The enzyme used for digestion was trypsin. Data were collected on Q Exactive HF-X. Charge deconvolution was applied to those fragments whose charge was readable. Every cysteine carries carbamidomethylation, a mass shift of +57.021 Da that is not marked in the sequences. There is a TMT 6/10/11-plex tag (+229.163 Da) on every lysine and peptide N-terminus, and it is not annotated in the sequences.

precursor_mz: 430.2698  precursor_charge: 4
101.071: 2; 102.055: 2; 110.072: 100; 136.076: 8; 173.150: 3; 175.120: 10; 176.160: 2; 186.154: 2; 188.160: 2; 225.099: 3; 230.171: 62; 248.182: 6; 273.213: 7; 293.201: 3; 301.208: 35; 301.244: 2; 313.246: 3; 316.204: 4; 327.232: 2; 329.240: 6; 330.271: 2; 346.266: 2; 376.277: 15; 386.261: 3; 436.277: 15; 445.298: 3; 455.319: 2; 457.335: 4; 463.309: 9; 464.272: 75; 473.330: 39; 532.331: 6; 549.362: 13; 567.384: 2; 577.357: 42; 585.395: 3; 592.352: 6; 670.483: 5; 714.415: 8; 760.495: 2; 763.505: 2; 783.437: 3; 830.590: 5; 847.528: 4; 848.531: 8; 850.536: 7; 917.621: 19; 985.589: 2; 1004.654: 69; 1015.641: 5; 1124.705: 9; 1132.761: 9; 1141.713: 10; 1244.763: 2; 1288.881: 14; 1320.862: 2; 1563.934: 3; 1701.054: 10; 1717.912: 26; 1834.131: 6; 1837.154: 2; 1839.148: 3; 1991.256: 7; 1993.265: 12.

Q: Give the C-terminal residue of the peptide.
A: Lysine (K).

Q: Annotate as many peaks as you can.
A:
mz,ion
376.277,y1
473.330,y2
830.590,y3
917.621,y4
1004.654,y5
1141.713,y6
301.208,b1
464.272,b2
577.357,b3
714.415,b4
455.319,y2-H2O
783.437,b5-H2O
273.213,a1
436.277,a2
549.362,a3
225.099,int. HS
445.298,int. SK
532.331,int. SSK
110.072,imm(H)
136.076,imm(Y)
230.171,whole tag

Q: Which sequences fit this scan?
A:
  AYIHSSKPK (prob. 99%)

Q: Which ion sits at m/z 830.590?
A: Peak at m/z 830.590, assigned y3: the last 3 residues (KPK), charge 1+.

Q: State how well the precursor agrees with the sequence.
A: Taking 430.2697 as the calculated m/z, the error equals +0.3 ppm.